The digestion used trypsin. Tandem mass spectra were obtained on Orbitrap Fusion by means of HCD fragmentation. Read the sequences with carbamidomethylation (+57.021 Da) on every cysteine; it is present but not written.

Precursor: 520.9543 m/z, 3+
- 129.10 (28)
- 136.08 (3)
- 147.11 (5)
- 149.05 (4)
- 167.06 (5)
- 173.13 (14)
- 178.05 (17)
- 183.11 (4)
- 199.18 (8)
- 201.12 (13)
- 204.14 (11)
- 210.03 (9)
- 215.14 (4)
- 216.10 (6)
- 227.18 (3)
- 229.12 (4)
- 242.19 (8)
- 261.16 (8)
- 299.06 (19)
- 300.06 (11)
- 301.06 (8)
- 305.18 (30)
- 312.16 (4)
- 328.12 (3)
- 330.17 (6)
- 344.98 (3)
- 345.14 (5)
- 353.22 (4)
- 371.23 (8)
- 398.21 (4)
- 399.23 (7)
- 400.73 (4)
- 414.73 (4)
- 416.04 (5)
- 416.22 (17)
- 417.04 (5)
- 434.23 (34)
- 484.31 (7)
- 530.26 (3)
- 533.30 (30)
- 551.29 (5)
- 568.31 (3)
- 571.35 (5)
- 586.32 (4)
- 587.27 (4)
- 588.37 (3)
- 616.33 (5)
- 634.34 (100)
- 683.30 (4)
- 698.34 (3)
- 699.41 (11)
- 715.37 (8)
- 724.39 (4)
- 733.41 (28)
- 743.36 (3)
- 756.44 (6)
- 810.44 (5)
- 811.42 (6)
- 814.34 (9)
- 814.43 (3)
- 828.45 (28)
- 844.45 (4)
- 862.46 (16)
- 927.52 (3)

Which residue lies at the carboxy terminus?
Lysine, K.

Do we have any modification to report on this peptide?
None.

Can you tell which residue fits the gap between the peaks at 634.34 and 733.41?
The gap is 99.07, which matches valine (V), residue mass 99.07.

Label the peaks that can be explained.
y6 = 634.34 | y4 = 434.23 | y5 = 533.30 | y3 = 305.18 | b7 = 828.45 | y7 = 733.41 | y1-H2O = 129.10 | y4-H2O = 416.22 | y8 = 862.46 | int. LS-CO = 173.13 | int. LS = 201.12 | y2 = 204.14 | b6 = 699.41 | b3 = 371.23 | b2 = 242.19 | b4 = 484.31 | int. ELS = 330.17 | b7-NH3 = 811.42 | int. SQ = 216.10 | int. SQE = 345.14 | y1 = 147.11 | y6-H2O = 616.33 | b5 = 571.35 | b7-H2O = 810.44 | int. LS-H2O = 183.11 | y8-H2O = 844.45 | int. EV = 229.12 | b7(2+) = 414.73 | int. ELS-H2O = 312.16 | b3-H2O = 353.22 | y13(2+) = 724.39 | b8 = 927.52

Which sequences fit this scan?
LKELSQEVTVETGK
Conf.: 99%

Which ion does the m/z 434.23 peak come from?
m/z 434.23 is y4: the last 4 residues (ETGK), charge 1+.

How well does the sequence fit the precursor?
Error in ppm: +0.3 (calculated m/z 520.9542).

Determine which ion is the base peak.
m/z: 634.34 | Ion: y6 | Description: the last 6 residues (TVETGK), charge 1+